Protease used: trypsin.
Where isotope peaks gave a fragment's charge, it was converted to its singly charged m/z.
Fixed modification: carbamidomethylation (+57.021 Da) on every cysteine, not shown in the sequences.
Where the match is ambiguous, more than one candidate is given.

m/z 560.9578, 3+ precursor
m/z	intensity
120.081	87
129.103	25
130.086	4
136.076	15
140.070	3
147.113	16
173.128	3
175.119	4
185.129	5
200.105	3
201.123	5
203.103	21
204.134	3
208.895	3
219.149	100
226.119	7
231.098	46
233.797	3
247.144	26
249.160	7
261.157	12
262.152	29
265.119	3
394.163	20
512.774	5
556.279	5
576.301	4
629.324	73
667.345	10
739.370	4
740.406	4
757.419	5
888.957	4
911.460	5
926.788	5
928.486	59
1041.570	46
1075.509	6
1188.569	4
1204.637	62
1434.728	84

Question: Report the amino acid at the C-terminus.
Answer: Lysine [K].

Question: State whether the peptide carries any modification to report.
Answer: The answer is no.

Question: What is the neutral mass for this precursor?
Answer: The m/z less the proton mass (1.00728), all multiplied by 3, is 1679.852 Da.

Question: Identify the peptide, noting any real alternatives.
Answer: FVTEYLGNKPGDVNK
ID confidence: firm

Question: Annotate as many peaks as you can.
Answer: imm(F) at 120.081; y1-H2O at 129.103; y1-NH3 at 130.086; imm(Y) at 136.076; y1 at 147.113; internal VT-CO at 173.128; internal VT at 201.123; internal TE-CO at 203.103; a2 at 219.149; internal TE at 231.098; b2 at 247.144; y2 at 261.157; internal TEY at 394.163; y10-NH3++ at 512.774; y6 at 629.324; y12++ at 667.345; y7-NH3 at 740.406; y7 at 757.419; y9-NH3 at 911.460; y9 at 928.486; y10 at 1041.570; y11 at 1204.637; y13 at 1434.728

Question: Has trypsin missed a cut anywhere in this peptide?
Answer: Zero missed sites.

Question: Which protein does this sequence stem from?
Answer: Isoleucine--tRNA ligase, cytoplasmic (LOC113503469, A0A7E5WKN8, Trichoplusia ni), residues 1194 to 1208.

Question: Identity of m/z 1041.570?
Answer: The peak at m/z 1041.570 is assigned to y10, which represents the last 10 residues (LGNKPGDVNK), charge 1+.